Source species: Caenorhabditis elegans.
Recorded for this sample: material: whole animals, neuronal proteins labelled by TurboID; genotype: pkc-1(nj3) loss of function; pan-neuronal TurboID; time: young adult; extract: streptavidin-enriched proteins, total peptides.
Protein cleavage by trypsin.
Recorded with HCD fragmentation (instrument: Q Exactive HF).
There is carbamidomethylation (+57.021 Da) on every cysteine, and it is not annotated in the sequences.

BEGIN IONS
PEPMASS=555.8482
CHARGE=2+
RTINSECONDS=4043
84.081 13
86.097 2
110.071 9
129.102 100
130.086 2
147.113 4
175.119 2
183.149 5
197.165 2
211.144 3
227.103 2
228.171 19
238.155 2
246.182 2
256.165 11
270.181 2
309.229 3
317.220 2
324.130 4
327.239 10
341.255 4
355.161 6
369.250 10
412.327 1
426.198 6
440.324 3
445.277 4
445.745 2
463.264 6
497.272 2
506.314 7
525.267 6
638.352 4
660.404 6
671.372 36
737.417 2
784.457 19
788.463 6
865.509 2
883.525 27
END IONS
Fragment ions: 147.113 (y1 +K), 246.182 (y2 +V), 317.220 (y3 +A), 445.277 (y4 +Q), 671.372 (y6 +PE), 784.457 (y7 +L), 883.525 (y8 +V), 506.314 (y9^2 +K), 228.171 (b2 +VK), 327.239 (b3 +V), 440.324 (b4 +L), 865.509 (b8), 129.102 (y1-18), 130.086 (y1-17), 211.144 (b2-17), 309.229 (b3-18), 412.327 (a4), 227.103 (internal-PE), 341.255 (internal-KVL), 355.161 (internal-PEQ), 426.198 (internal-PEQA), 525.267 (internal-PEQAV), 84.081 (imm(K-17)), 86.097 (imm(L/I))
Match: VKVLPEQAVK
Certainty: near certain, 99%
Modified residues: none
Elemental formula: C51H91N13O14
Error: +0.9 ppm
Bonds covered: 8 of 9
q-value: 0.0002
Source protein: Propionyl-CoA carboxylase alpha chain, mitochondrial (pcca-1, Q19842)
Residues: 632-641
Protein's organism: Caenorhabditis elegans